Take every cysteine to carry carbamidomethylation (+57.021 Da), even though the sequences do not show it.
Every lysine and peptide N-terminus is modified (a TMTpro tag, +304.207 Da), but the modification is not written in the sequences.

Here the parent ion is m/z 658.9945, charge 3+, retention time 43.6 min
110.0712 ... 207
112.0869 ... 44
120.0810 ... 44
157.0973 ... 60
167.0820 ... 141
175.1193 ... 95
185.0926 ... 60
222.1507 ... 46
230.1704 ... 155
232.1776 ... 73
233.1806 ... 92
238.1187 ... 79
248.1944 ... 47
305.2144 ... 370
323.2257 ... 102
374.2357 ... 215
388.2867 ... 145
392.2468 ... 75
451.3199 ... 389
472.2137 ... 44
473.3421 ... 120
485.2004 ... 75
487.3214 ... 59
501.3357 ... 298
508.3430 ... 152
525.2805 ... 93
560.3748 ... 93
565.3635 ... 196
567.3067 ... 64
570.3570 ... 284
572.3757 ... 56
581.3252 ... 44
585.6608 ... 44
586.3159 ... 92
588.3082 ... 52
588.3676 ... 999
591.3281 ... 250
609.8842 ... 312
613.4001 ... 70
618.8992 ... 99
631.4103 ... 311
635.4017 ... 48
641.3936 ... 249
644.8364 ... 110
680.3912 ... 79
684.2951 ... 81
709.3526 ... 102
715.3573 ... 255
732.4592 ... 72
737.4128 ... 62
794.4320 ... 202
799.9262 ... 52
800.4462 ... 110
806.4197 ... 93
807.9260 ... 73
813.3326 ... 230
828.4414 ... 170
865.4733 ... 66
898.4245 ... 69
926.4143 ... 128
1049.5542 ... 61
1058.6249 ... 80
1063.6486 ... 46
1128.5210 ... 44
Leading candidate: S(ph)PDELPSAGGDGGK (0.99)
PTMs: phosphorylation on S1
Molecular formula: C68[13C]14H134N17[15N]4O32P
Protein's organism: Homo sapiens
Observed mass: 1973.962 Da
Assigned peaks:
y1 451.3199
whole tag 305.2144
b4-H3PO4 715.3573
b4 813.3326
y6 794.4320
y3 565.3635
b5-H3PO4 828.4414
y2 508.3430
b5 926.4143
y9^2 525.2805
b3-H3PO4 586.3159
b3 684.2951
y4 680.3912
int. PSAGGD 485.2004
a5 898.4245
y7 865.4733
y5 737.4128
y9 1049.5542
b1 472.2137

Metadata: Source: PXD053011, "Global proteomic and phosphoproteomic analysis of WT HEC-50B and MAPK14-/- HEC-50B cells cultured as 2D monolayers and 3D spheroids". The sample was taken from Homo sapiens. Experimental condition: strain: HEC-50B; material: cells; time: 12 days culture; extract: phosphopeptides (Fe-NTA enrichment); mixed conditions: wild type and MAPK14 knockout, 2D monolayer and 3D spheroid; fraction: 4. Protease: trypsin. The peptide ions were fragmented by HCD; the mass spectrometer was Orbitrap Exploris 480.